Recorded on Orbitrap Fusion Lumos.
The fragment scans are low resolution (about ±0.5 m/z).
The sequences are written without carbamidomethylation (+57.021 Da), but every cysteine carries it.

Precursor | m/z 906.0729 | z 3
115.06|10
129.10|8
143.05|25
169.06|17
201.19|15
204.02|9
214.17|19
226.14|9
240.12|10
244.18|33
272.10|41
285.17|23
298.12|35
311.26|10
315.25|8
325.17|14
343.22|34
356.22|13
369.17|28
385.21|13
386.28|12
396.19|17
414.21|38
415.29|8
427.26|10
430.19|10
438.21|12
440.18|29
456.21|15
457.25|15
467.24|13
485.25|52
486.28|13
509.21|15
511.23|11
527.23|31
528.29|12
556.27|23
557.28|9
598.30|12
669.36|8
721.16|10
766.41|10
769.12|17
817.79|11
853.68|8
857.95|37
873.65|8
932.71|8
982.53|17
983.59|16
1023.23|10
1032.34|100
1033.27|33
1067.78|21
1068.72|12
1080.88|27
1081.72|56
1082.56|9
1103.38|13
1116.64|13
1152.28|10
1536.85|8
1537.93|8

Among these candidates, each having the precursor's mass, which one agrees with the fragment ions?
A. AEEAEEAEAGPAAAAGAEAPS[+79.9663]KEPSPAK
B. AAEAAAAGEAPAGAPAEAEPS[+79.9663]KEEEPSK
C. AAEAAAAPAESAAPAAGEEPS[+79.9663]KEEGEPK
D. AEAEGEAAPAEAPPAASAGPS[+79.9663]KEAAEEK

The answer is AAEAAAAPAESAAPAAGEEPS[+79.9663]KEEGEPK, option C.

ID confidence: very strong, 99%
Matched peaks: 115.06 [a2]; 129.10 [y1-H2O]; 143.05 [b2]; 226.14 [y2-H2O]; 244.18 [y2]; 272.10 [b3]; 315.25 [a4]; 325.17 [b4-H2O]; 343.22 [b4]; 356.22 [y3-NH3]; 396.19 [b5-H2O]; 414.21 [b5]; 415.29 [b5 13C]; 427.26 [b10++]; 430.19 [y4]; 457.25 [a6]; 467.24 [b6-H2O]; 485.25 [b6]; 486.28 [b6 13C]; 556.27 [b7]; 557.28 [b7 13C]; 721.16 [y21+++]; 769.12 [y15-H3PO4++ or y14++]; 817.79 [y15++]; 853.68 [y16++]; 873.65 [precursor-H3PO4+++]; 932.71 [y18++]; 982.53 [y9-H3PO4]; 1032.34 [y20++]; 1067.78 [y22-H3PO4++]; 1080.88 [y21++]; 1116.64 [y22++]; 1152.28 [y23++]; 1536.85 [y15-H3PO4]; 1537.93 [y15-H3PO4 13C]